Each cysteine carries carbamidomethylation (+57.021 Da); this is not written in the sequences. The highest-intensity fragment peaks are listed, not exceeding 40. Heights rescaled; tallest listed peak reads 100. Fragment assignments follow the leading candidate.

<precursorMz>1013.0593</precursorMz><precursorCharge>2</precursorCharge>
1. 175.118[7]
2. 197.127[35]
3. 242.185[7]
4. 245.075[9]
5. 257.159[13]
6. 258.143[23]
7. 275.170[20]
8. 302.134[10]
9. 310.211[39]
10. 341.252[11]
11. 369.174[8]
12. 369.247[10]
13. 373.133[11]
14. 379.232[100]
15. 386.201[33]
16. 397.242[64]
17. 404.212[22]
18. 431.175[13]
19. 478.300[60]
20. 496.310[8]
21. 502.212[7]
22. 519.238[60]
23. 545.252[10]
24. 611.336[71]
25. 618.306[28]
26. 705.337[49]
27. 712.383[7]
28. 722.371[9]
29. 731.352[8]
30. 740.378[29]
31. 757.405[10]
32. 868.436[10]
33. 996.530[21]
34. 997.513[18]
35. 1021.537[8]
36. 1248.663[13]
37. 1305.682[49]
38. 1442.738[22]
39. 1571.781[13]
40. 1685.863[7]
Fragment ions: 175.12 [y1 +R]; 1021.54 [y9]; 1248.66 [y12 +GGI]; 1305.68 [y13 +G]; 1442.74 [y14 +H]; 1571.78 [y15 +E]; 242.19 [b2 +IK]; 341.25 [b3 +V]
Leading candidate: IKVIEHGGGINGFNTIISR
Probability: 0.90
Mods: none; Error: -6.2 ppm; Protein's organism: Flavobacterium johnsoniae

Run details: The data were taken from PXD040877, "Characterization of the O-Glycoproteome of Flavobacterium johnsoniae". The sample under study is from Flavobacterium johnsoniae UW101. The sample: strain: UW101; material: soluble fraction; extract: SDS-PAGE gel bands, trypsin digest. Peptides were produced with trypsin as the protease. The measurements were made on Orbitrap Fusion Lumos.